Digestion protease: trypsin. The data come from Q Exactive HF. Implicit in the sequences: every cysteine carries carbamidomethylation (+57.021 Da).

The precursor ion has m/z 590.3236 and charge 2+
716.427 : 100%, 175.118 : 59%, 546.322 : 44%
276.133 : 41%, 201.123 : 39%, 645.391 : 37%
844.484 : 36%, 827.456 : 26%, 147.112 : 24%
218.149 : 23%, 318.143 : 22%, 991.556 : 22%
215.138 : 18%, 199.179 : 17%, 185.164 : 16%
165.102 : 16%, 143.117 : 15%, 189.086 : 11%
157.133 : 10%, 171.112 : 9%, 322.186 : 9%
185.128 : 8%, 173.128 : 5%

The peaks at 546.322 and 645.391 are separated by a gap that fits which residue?
A gap of 99.069 fits valine (V), residue mass 99.068.

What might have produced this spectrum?
STFQAVSQIAK
Confidence: very high, 99%

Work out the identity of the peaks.
m/z 143.12: internal AV-CO
m/z 147.11: y1
m/z 157.13: internal IA-CO
m/z 171.11: internal AV
m/z 185.13: internal IA
m/z 189.09: b2
m/z 201.12: y2-NH3
m/z 218.15: y2
m/z 276.13: internal FQ
m/z 318.14: b3-H2O
m/z 546.32: y5
m/z 645.39: y6
m/z 716.43: y7
m/z 827.46: y8-NH3
m/z 844.48: y8
m/z 991.56: y9

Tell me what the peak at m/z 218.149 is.
It is y2 at m/z 218.149: the last 2 residues (AK), charge 1+.

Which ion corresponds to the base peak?
Identity of m/z 716.427: y7 - the last 7 residues (AVSQIAK), charge 1+.

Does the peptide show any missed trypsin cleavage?
Zero missed sites.